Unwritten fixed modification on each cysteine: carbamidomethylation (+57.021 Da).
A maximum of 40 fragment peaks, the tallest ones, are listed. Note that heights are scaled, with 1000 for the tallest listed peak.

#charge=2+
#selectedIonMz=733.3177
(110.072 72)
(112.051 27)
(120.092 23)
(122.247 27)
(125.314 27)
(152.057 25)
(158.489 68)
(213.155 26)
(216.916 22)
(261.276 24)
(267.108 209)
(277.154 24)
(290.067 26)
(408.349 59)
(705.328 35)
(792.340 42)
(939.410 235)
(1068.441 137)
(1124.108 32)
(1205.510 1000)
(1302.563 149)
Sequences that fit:
1. YPHEFSGGQCQR (prob. 90%)
Error: +0.3 ppm
Explained intensity: 75%
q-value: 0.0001
From protein: Oligopeptide transport ATP-binding protein OppF (oppF, P77737)
Position in protein: 161-172
Protein's organism: Escherichia coli
Marked peaks:
y7: 792.340
y8: 939.410
y10: 1205.510
y11: 1302.563
internal HE: 267.108
immonium H: 110.072

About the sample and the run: The biological material was derived from Escherichia coli. Experimental condition: strain: chi1488 (minicell-producing); material: minicells (cell poles); extract: anti-GFP pull-down of MS2-GFP-bound RNA, on-bead tryptic digest. Proteins were proteolysed with trypsin. The measurements were made on Q Exactive Plus. Processing: isotope clusters collapsed and converted to charge 1; other peaks left as measured.